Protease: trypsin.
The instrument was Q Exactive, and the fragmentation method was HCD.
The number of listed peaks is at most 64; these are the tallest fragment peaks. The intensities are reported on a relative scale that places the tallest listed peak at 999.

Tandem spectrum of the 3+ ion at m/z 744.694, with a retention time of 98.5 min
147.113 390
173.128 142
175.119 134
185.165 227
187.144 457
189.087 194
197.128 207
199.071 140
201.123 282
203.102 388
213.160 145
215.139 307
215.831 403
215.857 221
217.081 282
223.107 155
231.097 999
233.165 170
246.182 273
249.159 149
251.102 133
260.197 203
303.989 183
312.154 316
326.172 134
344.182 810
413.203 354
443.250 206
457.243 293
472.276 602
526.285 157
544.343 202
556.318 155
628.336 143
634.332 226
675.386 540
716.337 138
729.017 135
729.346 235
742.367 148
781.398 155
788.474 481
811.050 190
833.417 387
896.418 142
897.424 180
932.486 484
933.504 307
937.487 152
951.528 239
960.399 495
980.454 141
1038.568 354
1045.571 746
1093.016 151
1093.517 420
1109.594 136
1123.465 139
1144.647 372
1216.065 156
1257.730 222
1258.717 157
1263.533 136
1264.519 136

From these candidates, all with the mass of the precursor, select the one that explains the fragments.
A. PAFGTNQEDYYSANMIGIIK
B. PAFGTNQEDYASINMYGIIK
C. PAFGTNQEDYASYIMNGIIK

C.

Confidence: firm
Ion assignments:
mz,ion
147.113,y1
187.144,y3²⁺
260.197,y2
544.343,y5
675.386,y6
716.337,b7
788.474,y7
951.528,y8
960.399,b9
1038.568,y9
1109.594,y10
1123.465,b10
1263.533,b12-H2O
1264.519,b12-NH3